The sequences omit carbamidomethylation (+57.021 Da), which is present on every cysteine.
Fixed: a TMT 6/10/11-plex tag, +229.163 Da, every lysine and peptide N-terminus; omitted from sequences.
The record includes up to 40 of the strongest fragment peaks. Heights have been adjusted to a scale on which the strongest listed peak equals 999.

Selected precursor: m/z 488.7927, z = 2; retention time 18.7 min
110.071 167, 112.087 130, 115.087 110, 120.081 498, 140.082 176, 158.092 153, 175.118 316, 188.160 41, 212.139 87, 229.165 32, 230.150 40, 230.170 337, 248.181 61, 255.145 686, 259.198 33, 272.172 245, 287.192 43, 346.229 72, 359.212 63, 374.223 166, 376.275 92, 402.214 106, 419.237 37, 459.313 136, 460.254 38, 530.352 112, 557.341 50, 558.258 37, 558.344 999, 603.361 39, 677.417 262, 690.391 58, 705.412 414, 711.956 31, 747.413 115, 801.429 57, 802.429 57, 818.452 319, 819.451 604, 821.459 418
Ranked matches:
1. GSIAFPR 0.95
PTMs: only the fixed ones
Theoretical neutral mass: 975.5705 Da
Bond coverage: 5 of 6
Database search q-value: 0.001
Organism: Gallus gallus
Annotated peaks: Imm-R-NH3 = 112.09, Imm-F = 120.08, y1-NH3 = 158.09, y1 = 175.12, intact tag = 230.17, y2-NH3 = 255.15, a1 = 259.20, y2 = 272.17, b1 = 287.19, a2 = 346.23, b2 = 374.22, y3-NH3 = 402.21, y3 = 419.24, a3 = 459.31, a4 = 530.35, b4 = 558.34, y5 = 603.36, a5 = 677.42, y6 = 690.39, b5 = 705.41

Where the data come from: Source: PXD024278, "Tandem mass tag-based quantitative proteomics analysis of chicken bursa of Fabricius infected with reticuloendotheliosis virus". Organism(s): Gallus gallus. The sample: strain: specific-pathogen-free chicken; material: bursa of Fabricius; fraction: 5. The protein sample was treated with trypsin for digestion. How were the spectra acquired? On Q Exactive Plus, using HCD.